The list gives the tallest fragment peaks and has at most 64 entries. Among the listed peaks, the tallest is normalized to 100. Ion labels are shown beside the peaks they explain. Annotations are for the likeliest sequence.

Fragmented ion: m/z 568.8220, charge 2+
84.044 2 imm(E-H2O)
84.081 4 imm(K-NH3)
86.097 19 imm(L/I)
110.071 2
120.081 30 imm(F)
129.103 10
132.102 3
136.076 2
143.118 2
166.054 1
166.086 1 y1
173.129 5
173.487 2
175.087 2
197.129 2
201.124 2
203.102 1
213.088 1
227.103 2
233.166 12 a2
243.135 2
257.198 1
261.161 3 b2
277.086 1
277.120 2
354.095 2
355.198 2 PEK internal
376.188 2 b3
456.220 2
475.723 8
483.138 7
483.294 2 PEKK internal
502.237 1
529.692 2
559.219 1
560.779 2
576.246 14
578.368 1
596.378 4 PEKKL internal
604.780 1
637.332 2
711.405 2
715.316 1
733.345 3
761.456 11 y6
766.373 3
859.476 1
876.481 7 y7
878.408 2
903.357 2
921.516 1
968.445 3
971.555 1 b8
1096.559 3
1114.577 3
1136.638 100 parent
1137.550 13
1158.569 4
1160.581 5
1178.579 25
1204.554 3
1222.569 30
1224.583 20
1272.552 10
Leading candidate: FLDPEKKLF, moderate, 80%

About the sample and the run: The sample comes from Homo sapiens. Experimental condition: run type: fraction series; strain: SK-N-MC expressing HLA-A*02:01; material: cells; health: Ewing sarcoma; treatment: untreated; extract: HLA class I peptides (bb7.2 immunoprecipitation); fraction: 5. Protease treatment was omitted before the peptides were measured. Note that the instrument was Orbitrap Fusion.